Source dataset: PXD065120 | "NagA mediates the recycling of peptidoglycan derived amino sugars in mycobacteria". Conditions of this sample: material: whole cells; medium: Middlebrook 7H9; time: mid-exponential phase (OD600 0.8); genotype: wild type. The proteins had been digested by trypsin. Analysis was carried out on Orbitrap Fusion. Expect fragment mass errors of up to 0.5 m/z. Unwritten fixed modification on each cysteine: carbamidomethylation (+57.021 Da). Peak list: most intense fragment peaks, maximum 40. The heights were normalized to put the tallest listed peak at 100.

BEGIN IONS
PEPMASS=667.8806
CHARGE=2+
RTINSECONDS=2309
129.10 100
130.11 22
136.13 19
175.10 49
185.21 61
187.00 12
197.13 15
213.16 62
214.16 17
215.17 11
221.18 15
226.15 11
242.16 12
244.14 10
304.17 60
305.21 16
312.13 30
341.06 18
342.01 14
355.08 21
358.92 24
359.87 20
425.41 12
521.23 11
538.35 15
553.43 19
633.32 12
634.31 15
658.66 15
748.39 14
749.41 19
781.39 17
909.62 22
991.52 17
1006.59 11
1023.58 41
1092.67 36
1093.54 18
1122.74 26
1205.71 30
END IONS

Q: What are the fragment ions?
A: 175.10 = y1 | 312.13 = y2 | 425.41 = y3 | 538.35 = y4 | 781.39 = y6 | 909.62 = y7 | 1122.74 = y9 | 213.16 = b2 | 521.23 = y4-NH3 | 1006.59 = b9-NH3 | 185.21 = a2 | 1023.58 = y8 or b9

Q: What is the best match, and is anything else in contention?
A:
1. VLVNQNELLHR: 0.99